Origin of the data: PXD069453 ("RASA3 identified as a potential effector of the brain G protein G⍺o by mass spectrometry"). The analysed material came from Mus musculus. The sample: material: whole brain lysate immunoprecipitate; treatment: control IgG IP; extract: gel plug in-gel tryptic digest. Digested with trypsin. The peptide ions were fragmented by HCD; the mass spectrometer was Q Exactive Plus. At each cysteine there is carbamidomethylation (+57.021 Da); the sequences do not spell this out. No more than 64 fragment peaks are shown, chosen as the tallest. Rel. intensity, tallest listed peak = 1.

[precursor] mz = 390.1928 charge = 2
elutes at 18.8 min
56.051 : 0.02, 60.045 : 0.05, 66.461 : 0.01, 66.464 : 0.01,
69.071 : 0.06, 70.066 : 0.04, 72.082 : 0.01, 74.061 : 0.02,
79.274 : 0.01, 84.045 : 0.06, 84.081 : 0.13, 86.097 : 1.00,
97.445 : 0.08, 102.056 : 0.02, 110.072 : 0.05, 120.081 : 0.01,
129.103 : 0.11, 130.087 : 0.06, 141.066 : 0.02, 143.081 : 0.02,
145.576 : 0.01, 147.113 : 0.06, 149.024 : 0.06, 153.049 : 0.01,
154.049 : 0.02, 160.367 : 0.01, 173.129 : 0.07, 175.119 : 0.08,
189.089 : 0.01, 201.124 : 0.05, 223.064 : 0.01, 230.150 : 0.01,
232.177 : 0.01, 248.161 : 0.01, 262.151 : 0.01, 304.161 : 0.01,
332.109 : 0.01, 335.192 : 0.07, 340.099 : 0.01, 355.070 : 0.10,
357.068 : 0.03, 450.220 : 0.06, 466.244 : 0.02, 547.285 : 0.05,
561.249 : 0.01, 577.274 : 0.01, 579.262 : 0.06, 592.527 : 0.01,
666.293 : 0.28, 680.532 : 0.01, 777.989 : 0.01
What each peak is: {"147.113": "y(1) +K", "248.161": "y(2) +T", "335.192": "y(3) +S", "450.220": "y(4) +D", "579.262": "y(5) +E", "666.293": "y(6) +S", "201.124": "b(2) +IS", "129.103": "y(1)-H2O", "130.087": "y(1)-NH3", "230.150": "y(2)-H2O", "561.249": "y(5)-H2O", "173.129": "a(2)", "189.089": "int(ST)", "332.109": "int(SED)", "60.045": "immonium S", "74.061": "immonium T", "84.045": "immonium E-H2O", "84.081": "immonium K-NH3", "86.097": "immonium L/I", "102.056": "immonium E"}
Shortlist:
  ISEDSTK [0.99]
Molecular formula: C31H54N8O15 | Error: +0.2 ppm | Matched intensity: 72% | Backbone bonds with an ion: 6 of 6 | Species: Mus musculus | Residues whose order the peaks leave open: none